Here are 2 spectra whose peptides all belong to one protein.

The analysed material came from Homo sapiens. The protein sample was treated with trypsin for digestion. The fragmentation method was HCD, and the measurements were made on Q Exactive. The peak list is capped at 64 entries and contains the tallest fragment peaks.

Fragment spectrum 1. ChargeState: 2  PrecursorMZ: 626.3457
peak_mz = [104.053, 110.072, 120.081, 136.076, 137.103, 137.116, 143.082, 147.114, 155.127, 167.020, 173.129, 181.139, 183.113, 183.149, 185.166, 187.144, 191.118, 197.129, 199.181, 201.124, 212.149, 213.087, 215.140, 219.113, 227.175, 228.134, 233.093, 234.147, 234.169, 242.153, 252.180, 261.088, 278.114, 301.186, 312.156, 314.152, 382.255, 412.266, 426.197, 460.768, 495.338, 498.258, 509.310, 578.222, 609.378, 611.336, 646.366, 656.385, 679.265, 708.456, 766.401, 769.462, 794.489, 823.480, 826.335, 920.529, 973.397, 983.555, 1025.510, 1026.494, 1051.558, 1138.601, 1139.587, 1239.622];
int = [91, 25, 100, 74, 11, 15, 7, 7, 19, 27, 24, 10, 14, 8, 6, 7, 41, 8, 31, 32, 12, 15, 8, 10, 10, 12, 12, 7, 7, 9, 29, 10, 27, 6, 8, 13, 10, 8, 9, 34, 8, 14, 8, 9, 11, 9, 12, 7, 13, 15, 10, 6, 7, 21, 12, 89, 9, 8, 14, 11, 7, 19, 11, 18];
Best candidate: ISMPDVNLNLK(+8.01), 99%
Peak annotations:
y1: 155.127
y3: 382.255
y4: 495.338
y5: 609.378
y6: 708.456
y7: 823.480
y8: 920.529
y8(2+): 460.768
y9: 1051.558
y10: 1138.601
b2: 201.124
y1-H2O: 137.116
b2-H2O: 183.113
b3-H2O: 314.152
a2: 173.129
internal PDV: 312.156
internal PDVN: 426.197
imm(M): 104.053

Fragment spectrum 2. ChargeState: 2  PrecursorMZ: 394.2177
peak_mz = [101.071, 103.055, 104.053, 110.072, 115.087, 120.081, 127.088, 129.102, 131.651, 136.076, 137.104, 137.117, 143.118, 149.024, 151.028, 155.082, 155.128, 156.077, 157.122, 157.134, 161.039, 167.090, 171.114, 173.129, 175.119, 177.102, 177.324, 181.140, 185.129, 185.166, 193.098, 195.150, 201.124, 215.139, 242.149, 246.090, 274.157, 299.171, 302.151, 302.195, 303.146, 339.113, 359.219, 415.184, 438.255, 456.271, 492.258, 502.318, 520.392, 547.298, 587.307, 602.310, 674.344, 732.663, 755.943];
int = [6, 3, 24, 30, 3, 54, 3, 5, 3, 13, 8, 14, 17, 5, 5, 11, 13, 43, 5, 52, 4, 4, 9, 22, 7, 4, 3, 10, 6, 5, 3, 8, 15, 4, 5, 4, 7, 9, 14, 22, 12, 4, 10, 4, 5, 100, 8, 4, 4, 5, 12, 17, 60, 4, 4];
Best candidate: ISMPGFK(+8.01), 99%
Peak annotations:
y1: 155.128
y2: 302.195
y3: 359.219
y4: 456.271
y5: 587.307
y6: 674.344
b2: 201.124
y1-H2O: 137.117
a2: 173.129
internal PG-CO: 127.088
internal PG: 155.082
internal PGF: 302.151
imm(M): 104.053
imm(F): 120.081

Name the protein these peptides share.
Neuroblast differentiation-associated protein AHNAK (AHNAK, Q09666).